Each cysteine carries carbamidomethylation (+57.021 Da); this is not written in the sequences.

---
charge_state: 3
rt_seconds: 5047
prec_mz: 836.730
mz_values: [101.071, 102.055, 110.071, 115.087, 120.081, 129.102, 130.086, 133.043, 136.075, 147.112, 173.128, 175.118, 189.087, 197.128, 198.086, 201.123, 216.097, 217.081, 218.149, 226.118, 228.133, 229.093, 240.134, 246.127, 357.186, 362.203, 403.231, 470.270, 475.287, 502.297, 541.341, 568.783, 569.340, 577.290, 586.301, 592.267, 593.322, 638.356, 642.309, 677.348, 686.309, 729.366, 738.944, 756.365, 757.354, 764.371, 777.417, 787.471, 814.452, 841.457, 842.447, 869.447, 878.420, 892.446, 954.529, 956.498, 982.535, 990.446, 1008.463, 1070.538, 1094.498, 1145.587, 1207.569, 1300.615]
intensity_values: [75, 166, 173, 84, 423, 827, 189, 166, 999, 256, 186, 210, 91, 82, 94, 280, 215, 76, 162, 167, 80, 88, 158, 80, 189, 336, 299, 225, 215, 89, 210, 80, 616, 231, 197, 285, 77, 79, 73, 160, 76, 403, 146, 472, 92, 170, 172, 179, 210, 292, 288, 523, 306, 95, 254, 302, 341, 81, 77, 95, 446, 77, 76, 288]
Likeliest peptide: RAELVCLNNTEISENSSDLSQK at M+1, probability 90%
Molecular formula: C101H171N31O41S
Calculated monoisotopic mass: 2506.1969 Da
Share of listed intensity explained: 47%
Bonds covered: 16 of 21
Source protein: Ankycorbin (RAI14, Q9P0K7)
Position in protein: 463-484
Organism: Homo sapiens
Fragment annotation: {"129.10": "y(1)-H2O", "569.34": "b(5)", "1094.50": "y(10)", "729.37": "b(6)", "362.20": "y(3)", "878.42": "y(8)", "956.50": "b(8)", "842.45": "b(7)", "1300.62": "b(11)", "147.11": "y(1)", "577.29": "b(10)-H2O++", "470.27": "b(4)", "475.29": "y(4)", "541.34": "a(5)", "586.30": "b(10)++", "357.19": "b(3)", "130.09": "y(1)-NH3", "764.37": "y(7)", "102.06": "imm E", "133.04": "imm C(cam)", "677.35": "y(6)", "1070.54": "b(9)", "990.45": "y(9)-NH3", "1008.46": "b(18)-NH3++", "1207.57": "y(11)", "101.07": "imm Q", "642.31": "b(11)-NH3++"}

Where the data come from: Organism: Homo sapiens. Systematic proteome study of primary human endothelial cells and fibroblasts activated with interleukin 1-beta, fractionated into secreted, cytoplasmic and nuclear proteins to define cell type-specific inflammatory signatures. This dataset holds the nuclear protein fraction of stimulated endothelial cells (HUVEC). Experimental condition: strain: HUVEC (primary human umbilical vein endothelial cells); material: endothelial cells; treatment: interleukin 1-beta; extract: nuclear protein fraction; method: label-free DDA, Q Exactive. Digestion enzyme: trypsin. The spectra were recorded with HCD fragmentation.